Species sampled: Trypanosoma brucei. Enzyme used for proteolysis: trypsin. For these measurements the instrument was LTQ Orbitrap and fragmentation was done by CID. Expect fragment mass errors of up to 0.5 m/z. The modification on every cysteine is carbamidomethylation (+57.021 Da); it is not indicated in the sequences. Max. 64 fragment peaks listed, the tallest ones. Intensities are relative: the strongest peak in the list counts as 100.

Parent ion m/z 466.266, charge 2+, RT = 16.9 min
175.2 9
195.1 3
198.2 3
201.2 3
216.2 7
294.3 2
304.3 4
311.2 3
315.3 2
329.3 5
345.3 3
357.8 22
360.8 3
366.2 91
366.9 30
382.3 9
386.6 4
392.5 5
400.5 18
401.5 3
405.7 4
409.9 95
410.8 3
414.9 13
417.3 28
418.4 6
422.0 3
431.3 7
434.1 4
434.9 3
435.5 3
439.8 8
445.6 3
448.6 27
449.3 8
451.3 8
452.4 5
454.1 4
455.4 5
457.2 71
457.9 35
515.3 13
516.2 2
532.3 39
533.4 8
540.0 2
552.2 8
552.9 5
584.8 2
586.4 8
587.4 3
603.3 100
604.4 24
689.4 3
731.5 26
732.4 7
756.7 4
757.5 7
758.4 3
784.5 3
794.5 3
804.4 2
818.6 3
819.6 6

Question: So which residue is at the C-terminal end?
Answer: Arginine, symbol R.

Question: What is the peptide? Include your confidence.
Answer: LSKADIER
Confidence: 0.99

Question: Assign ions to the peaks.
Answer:
175.2  y(1)
201.2  b(2)
304.3  y(2)
311.2  b(3)-H2O
329.3  b(3)
366.2  y(6)^2+
382.3  b(4)-H2O
400.5  b(4)
401.5  b(4) iso1
409.9  y(7)^2+
417.3  y(3)
418.4  y(3) iso1
457.2  prec-H2O^2+
515.3  b(5)
516.2  b(5) iso1
532.3  y(4)
533.4  y(4) iso1
586.4  y(5)-NH3
587.4  y(5)-NH3 iso1
603.3  y(5)
604.4  y(5) iso1
731.5  y(6)
732.4  y(6) iso1
757.5  b(7)
758.4  b(7) iso1
818.6  y(7)

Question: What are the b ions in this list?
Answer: b2, b3, b4, b5 and b7.

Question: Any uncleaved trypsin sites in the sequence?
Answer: 1 in total, after K3.

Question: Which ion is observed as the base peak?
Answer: The ion y(5) gives the peak at m/z 603.3; it corresponds to the last 5 residues (ADIER), charge 1+.

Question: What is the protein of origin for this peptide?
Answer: Heat shock 70 kDa protein 4 (P11145), residues 513 to 520; number of other genes with the same peptide: 1.